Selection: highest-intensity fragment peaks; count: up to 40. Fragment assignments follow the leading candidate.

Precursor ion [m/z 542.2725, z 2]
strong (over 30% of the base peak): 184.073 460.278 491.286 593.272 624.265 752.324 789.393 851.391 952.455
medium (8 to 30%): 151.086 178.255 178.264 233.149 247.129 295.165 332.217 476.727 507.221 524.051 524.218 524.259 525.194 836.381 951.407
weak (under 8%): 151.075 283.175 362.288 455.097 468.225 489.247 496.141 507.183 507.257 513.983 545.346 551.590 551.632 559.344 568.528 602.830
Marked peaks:
ion	m/z
y2 +TL	233.15
y3 +V	332.22
y5 +GA	460.28
y6 +V	559.34
y8 +DD	789.39
b4	525.19
b5 +V	624.27
b7 +GA	752.32
b8 +V	851.39
b4-H2O	507.18
Peptide: FFDDVGAVTL
ID confidence: 99%
Competing matches: n/a
Monoisotopic mass: 1082.5284 Da
Error: +1.9 ppm
Share of listed intensity explained: 35%
Cleavages seen: 5 of 9
Protein match: SCY1-like protein 2 (SCYL2, Q6P3W7)
Protein positions: 326-335
Measured neutral mass: 1082.530 Da
Order not shown by the fragments: G6-A7, T9-L10

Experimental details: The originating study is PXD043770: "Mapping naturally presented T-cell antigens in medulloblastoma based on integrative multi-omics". Organism of origin: Homo sapiens. Sample conditions: material: brain tumor tissue; clinical group: medulloblastoma; extract: HLA class I immunoprecipitation (W6/32). The workflow contained no protease digestion step. The mass spectrometer used was Orbitrap Fusion Lumos, with CID as the fragmentation method.